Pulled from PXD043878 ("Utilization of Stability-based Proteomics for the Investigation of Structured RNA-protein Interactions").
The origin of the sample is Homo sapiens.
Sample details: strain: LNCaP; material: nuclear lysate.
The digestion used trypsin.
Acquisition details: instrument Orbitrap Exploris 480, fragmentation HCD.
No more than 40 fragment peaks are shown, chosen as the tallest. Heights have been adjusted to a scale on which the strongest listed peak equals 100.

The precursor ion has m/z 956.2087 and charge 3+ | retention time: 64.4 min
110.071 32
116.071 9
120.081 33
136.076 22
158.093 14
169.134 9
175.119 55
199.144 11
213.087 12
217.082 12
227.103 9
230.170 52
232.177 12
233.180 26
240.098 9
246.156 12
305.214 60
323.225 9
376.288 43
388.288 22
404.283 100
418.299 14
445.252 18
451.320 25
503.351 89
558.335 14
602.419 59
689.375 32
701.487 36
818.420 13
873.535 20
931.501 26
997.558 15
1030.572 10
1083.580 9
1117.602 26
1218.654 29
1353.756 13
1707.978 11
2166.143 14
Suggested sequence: [TMTpro]-VVVVGDQSAGK[TMTpro]TSVLEMIAQAR (99%)
PTMs: a TMTpro tag on the N-terminus and a TMTpro tag on K11; Elemental formula: C112[13C]14H218N30[15N]4O38S; Precursor mass error: -7.0 ppm; Explained intensity: 69%; From protein: Dynamin-like GTPase OPA1, mitochondrial (OPA1, O60313); Residues: 291-312; Measured neutral mass: 2865.604 Da; Residues the ladder does not order: G5-D6, Q7-A9, G10-K11, A19-Q20
Fragment assignments:
  158.093 y1-NH3
  175.119 y1
  199.144 int VV
  246.156 y2
  305.214 whole tag
  376.288 a1
  404.283 b1
  445.252 y4
  503.351 b2
  558.335 y5
  602.419 b3
  689.375 y6
  701.487 b4
  818.420 y7
  873.535 b6
  931.501 y8
  997.558 y16^2
  1030.572 y9
  1083.580 y18^2
  1117.602 y10
  1218.654 y11
  1707.978 y13
  2166.143 y18